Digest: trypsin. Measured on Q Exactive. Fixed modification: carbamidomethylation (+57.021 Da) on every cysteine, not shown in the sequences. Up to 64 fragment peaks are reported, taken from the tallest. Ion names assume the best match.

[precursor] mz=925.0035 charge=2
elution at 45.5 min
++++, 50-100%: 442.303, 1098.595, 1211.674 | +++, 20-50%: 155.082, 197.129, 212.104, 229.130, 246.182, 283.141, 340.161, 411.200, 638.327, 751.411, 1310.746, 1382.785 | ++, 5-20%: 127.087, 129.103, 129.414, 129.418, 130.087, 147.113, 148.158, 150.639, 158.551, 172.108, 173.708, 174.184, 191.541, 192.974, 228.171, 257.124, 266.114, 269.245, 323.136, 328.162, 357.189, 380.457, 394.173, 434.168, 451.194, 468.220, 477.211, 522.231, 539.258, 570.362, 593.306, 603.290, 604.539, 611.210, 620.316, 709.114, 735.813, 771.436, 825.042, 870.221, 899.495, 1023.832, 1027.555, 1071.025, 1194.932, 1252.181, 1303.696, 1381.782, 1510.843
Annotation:
127.09 → a2
129.10 → y1-H2O
130.09 → y1-NH3
147.11 → y1
155.08 → b2
197.13 → PV internal
212.10 → b3
228.17 → y2-H2O
229.13 → QQ-CO internal
246.18 → y2
257.12 → QQ internal
283.14 → PGQ internal
323.14 → b4-NH3
328.16 → QQA internal
340.16 → b4
411.20 → PGQQ internal
442.30 → y4
451.19 → b5-NH3
468.22 → b5
522.23 → b6-NH3
539.26 → b6
570.36 → y6
620.32 → b7-H2O
638.33 → b7
751.41 → b8
771.44 → y8
899.50 → y9
1027.56 → y10
1098.60 → y11
1211.67 → y12
1310.75 → y13
1381.78 → y14
Peptide: GPGQQAVIAQQNSGAPVVK - almost certain
PTMs: none | Calculated mass: 1847.9854 Da | Precursor error: +3.8 ppm | Share of listed intensity explained: 75% | Bonds covered: 14 of 18 | Order not fixed by the main ion series: G1-P2, N12-S13, G14-A15, P16-V17